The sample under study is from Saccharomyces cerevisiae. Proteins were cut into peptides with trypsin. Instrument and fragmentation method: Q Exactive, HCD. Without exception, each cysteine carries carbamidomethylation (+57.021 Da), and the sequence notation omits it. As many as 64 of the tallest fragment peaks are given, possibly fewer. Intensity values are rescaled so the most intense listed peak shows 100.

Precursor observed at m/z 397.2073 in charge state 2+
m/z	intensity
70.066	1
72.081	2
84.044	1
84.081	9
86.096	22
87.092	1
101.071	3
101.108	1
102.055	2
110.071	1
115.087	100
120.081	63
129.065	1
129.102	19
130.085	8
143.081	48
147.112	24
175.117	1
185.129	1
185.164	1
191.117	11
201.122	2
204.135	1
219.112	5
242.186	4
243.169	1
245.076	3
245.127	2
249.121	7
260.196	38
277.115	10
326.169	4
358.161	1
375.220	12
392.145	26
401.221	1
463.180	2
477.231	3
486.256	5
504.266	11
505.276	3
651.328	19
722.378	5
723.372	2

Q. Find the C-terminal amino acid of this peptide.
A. Residue: lysine (K).

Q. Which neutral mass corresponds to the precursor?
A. 792.400 Da; that is (m/z − 1.00728) times 2.

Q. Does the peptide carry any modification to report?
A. No, none to report.

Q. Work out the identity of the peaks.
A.
- 115.087: a2+
- 120.081: imm F
- 143.081: b2+
- 260.196: y2+
- 392.145: int(FED)
- 147.112: y1+
- 86.096: imm L/I
- 129.102: y1-H2O+
- 651.328: y5+
- 375.220: y3+
- 191.117: int(AF-CO)
- 504.266: y4+
- 277.115: int(FE)
- 84.081: imm K-NH3
- 130.085: y1-NH3+
- 249.121: int(FE-CO)
- 219.112: int(AF)
- 722.378: y6+
- 486.256: y4-H2O+
- 242.186: y2-H2O+
- 326.169: y5++
- 245.076: int(ED)
- 463.180: int(AFED)
- 102.055: imm E
- 101.108: imm K
- 358.161: int(EDL)
- 243.169: y2-NH3+
- 84.044: imm E-H2O

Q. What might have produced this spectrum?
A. AAFEDLK
Probability correct: 99%

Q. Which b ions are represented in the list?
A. b2.

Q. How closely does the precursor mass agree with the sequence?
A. Using the theoretical m/z of 397.2082, one obtains an error of -2.2 ppm.

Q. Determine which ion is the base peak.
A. The peak at m/z 115.087 comes from a2+, that is, the first 2 residues (AA), charge 1+, minus CO.

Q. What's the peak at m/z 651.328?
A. The ion observed at m/z 651.328 is y5+. It represents the last 5 residues (FEDLK), charge 1+.